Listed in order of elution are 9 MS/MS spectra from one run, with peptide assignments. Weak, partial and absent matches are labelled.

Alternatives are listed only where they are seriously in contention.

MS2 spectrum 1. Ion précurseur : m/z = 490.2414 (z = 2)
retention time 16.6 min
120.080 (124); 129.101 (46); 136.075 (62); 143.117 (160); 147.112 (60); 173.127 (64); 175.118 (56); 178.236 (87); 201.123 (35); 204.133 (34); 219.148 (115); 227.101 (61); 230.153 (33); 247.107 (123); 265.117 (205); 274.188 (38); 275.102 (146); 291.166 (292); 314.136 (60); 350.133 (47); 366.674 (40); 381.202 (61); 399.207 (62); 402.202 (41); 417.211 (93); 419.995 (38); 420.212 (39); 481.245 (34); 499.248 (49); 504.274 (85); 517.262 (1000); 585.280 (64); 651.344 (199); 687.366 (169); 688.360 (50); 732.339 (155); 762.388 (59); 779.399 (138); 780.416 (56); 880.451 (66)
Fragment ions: y1 +K (147.112), y2 +G (204.133), y3 +S (291.166), y4 +E (420.212), y5 +P (517.262), y7 +GI (687.366), b3 +EYG (350.133), y1-H2O (129.101), y4-H2O (402.202), y5-H2O (499.248), y8-NH3 2+ (417.211), b2-H2O (275.102), a2 (265.117), internal PE (227.101), internal PES (314.136), imm Y (136.075)
Peptide: EYGIPESGK (prob. 0.99)
Residues whose order the peaks leave open: E1-Y2

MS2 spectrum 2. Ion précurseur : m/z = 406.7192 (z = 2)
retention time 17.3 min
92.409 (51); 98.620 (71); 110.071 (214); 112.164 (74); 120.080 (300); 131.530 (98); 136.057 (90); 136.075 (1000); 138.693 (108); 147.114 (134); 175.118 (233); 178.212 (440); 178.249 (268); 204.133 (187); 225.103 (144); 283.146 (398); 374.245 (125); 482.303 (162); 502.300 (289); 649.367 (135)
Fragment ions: y1 +K (147.114), y2 +G (204.133), y4 +AV (374.245), y6 +GA (502.300), y7 +F (649.367), a2 (283.146), imm F (120.080), imm Y (136.075)
Peptide: YFGAAVGK (prob. 0.90)
Residues whose order the peaks leave open: G3-A4, A5-V6

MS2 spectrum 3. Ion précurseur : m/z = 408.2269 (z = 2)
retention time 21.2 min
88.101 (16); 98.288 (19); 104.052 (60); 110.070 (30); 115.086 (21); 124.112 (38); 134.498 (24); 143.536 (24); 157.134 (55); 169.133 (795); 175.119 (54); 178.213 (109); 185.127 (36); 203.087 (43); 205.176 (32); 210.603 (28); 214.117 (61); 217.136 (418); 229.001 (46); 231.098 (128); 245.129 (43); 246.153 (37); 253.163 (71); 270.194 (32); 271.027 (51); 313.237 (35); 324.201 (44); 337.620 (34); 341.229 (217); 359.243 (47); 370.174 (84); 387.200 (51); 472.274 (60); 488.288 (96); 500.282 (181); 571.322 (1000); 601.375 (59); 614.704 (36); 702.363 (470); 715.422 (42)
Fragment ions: y2 +PD (231.098), y3 +R (387.200), y4 +I (500.282), y5 +A (571.322), y6 +M (702.363), b2 +LM (245.129), y3-NH3 (370.174), a2 (217.136), internal MA (203.087), internal IR (270.194), internal AIR (341.229), internal MAIR (472.274), imm M (104.052)
Peptide: LMAIRPD (prob. 0.90)
Residues whose order the peaks leave open: P6-D7

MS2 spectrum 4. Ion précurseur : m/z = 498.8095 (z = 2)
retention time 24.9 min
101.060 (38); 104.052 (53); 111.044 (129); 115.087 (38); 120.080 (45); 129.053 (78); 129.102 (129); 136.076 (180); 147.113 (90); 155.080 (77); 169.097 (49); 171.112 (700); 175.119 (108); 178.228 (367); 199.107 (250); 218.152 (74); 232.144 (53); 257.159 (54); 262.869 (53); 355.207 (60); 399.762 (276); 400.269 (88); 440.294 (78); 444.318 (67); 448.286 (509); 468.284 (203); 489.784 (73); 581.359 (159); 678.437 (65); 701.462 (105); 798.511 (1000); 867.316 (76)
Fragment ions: y1 +K (147.113), y2 +A (218.152), y4 +LI (444.318), y7 +ASV (701.462), y8 +P (798.511), y8 2+ (399.762), y9 2+ +P (448.286), b2 +TP (199.107), y1-H2O (129.102), a2 (171.112), internal PA (169.097), internal PASVL (468.284)
Peptide: TPPASVLIAK (prob. 0.90)
Residues whose order the peaks leave open: A4-V6

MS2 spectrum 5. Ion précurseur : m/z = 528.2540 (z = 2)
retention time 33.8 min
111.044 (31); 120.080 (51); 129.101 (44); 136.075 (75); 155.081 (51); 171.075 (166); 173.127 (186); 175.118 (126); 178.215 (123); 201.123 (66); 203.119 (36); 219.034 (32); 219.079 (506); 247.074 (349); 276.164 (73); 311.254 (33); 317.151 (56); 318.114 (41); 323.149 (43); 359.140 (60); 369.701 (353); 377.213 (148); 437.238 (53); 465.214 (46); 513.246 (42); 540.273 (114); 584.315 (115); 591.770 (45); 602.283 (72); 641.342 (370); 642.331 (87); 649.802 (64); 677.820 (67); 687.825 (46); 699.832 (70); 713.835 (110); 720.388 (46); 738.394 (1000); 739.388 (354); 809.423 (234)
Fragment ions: y1 +R (175.118), y4 +FYV (584.315), y5 +G (641.342), y6 +P (738.394), y6 2+ (369.701), y7 +A (809.423), b2 +DM (247.074), b3 +A (318.114), a2 (219.079), internal PG (155.081), internal PGFY (465.214), imm F (120.080), imm Y (136.075)
Peptide: DMAPGFYVR (prob. 0.90)
Residues whose order the peaks leave open: D1-M2, F6-V8

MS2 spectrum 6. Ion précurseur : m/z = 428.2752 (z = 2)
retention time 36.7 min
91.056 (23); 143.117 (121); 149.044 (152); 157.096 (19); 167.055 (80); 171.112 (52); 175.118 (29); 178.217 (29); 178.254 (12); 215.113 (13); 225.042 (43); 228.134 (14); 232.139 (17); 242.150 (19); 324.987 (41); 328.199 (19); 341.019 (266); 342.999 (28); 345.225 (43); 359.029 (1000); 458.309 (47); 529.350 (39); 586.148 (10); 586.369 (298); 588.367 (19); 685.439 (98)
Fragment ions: y1 +R (175.118), y2 +G (232.139), y3 +I (345.225), y4 +I (458.309), y5 +A (529.350), y6 +G (586.369), y7 +V (685.439), b2 +GL (171.112), y2-NH3 (215.113), y3-NH3 (328.199), a2 (143.117), internal VGA (228.134), internal GAI (242.150)
Peptide: GLVGAIIGR (prob. 0.99)
Residues whose order the peaks leave open: G1-L2

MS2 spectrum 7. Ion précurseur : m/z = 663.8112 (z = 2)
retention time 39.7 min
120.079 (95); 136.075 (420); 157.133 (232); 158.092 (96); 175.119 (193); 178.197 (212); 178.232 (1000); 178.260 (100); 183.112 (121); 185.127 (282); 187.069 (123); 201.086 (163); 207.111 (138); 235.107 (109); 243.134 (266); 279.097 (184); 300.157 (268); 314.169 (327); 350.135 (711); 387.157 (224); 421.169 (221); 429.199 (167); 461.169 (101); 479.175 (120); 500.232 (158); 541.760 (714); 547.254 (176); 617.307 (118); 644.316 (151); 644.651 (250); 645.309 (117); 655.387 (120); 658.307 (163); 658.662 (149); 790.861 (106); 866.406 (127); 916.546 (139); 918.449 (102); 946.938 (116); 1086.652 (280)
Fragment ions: none made
Peptide: none found

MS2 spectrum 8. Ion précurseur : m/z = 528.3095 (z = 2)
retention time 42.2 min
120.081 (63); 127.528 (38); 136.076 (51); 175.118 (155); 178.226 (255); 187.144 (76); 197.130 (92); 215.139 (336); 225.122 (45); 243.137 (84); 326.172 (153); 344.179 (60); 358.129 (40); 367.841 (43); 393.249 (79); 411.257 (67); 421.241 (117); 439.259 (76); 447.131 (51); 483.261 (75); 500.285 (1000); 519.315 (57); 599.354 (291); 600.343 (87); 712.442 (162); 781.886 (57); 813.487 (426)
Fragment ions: y1 +R (175.118), y4 +PLD (500.285), y5 +V (599.354), y6 +L (712.442), y7 +T (813.487), b2 +EL (243.137), b3 +T (344.179), y4-NH3 (483.261), b2-H2O (225.122), b3-H2O (326.172), b4-H2O (439.259), a2 (215.139), internal VP (197.130)
Peptide: ELTLVPLDR (prob. 0.95)
Residues whose order the peaks leave open: E1-L2, P6-D8

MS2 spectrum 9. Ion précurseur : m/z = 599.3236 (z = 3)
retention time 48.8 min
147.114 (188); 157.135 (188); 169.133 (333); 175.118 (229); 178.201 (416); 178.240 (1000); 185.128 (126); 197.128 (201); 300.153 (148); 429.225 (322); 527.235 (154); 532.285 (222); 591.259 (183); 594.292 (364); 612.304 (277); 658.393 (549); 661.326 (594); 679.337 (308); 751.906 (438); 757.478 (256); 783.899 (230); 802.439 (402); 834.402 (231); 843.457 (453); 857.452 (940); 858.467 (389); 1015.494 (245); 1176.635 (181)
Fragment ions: none made
Peptide: unassigned

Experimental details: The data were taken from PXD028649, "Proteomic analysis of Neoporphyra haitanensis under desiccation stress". Species sampled: Pyropia haitanensis. Sample details: material: thalli; treatment: desiccation to 5% relative water content. For digestion, trypsin was used. Instrument = Orbitrap Fusion Lumos; fragmentation = HCD.